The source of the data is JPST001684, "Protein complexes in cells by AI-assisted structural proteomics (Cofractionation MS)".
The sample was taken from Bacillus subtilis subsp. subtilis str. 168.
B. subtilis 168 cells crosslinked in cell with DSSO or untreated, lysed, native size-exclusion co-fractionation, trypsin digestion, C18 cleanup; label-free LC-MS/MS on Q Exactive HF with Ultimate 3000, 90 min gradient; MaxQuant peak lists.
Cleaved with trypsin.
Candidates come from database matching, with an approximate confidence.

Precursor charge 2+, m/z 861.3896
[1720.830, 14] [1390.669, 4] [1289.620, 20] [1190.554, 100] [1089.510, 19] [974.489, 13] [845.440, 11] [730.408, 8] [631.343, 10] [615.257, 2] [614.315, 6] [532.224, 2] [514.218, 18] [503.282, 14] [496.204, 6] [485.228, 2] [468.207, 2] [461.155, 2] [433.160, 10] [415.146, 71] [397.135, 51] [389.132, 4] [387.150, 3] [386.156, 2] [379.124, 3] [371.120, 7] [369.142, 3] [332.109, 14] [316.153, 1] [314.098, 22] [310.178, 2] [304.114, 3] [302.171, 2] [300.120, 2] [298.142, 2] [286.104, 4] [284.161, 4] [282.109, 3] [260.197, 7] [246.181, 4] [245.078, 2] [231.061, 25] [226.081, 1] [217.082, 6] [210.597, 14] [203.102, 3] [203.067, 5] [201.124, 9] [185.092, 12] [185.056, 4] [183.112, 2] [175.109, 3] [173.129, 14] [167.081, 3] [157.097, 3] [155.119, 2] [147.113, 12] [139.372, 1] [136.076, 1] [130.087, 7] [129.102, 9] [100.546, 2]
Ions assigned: 147.113 = y1 +K, 260.197 = y2 +L, 503.282 = y4 +NE, 631.343 = y5 +Q, 730.408 = y6 +V, 845.440 = y7 +D, 974.489 = y8 +E, 1089.510 = y9 +D, 1190.554 = y10 +T, 1289.620 = y11 +V, 1390.669 = y12 +T, 231.061 = b2 +DD, 332.109 = b3 +T, 433.160 = b4 +T, 532.224 = b5 +V, 129.102 = y1-H2O, 130.087 = y1-NH3, 614.315 = y5-NH3, 314.098 = b3-H2O, 415.146 = b4-H2O, 514.218 = b5-H2O, 615.257 = b6-H2O, 203.067 = a2, 304.114 = a3, 173.129 = internal TV-CO, 175.109 = internal TT-CO, 183.112 = internal TV-H2O, 185.092 = internal TT-H2O, 201.124 = internal TV, 203.102 = internal TT, 217.082 = internal DT, 245.078 = internal DE, 284.161 = internal TTV-H2O, 298.142 = internal VTD-H2O, 302.171 = internal TTV, 316.153 = internal VTD, 461.155 = internal TDED
Suggested sequence: DDTTVTDEDVQNELK 0.99
Mods: none
Share of listed intensity explained: 77%
Taxon: Bacillus subtilis
Stretches of unproven order: N12-E13